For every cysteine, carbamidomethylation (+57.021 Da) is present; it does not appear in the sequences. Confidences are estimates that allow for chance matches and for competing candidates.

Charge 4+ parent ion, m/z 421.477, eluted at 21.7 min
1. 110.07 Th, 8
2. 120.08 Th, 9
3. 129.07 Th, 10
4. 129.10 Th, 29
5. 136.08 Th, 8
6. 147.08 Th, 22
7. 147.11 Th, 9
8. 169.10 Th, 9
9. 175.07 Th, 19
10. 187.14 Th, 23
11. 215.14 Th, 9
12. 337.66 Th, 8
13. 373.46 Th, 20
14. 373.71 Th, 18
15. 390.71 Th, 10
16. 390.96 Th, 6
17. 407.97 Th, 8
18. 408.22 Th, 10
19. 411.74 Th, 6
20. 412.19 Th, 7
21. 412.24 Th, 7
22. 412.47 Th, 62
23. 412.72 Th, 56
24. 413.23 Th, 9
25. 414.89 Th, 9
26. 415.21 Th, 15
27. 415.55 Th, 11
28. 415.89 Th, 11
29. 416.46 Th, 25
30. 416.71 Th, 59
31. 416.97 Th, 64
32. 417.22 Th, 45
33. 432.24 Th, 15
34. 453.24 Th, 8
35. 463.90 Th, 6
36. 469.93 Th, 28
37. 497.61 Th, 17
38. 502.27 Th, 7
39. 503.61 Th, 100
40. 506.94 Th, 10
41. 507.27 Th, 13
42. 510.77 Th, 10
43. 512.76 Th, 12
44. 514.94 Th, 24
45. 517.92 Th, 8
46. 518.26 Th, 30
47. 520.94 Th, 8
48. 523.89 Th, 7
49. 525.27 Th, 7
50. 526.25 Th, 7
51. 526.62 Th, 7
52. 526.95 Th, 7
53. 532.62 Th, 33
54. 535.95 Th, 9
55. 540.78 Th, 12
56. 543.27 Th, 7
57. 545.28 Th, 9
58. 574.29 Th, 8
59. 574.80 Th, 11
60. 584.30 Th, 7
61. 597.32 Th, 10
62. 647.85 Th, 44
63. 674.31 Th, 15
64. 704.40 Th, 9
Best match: SSTLTIHKMIHTGEK
Reliability: 98%
Alternatives: none found
PTMs: none
Monoisotopic mass: 1681.8821 Da
Explained intensity: 29%
Bonds covered: 7 of 14
Measured neutral mass: 1681.879 Da
What each peak is:
y13^3 503.61
y11^2 647.85
y14^3 532.62
y1-H2O 129.10
y12^3 469.93
a2 147.08
b2 175.07
y11^3 432.24
y9^2 540.78
y10^2 597.32
y1 147.11
imm. H 110.07

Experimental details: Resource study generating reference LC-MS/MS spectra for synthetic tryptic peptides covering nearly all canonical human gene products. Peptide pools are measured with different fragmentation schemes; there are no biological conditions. Sample details: run type: standard. Fragmentation was done with HCD. Source: synthetic peptides.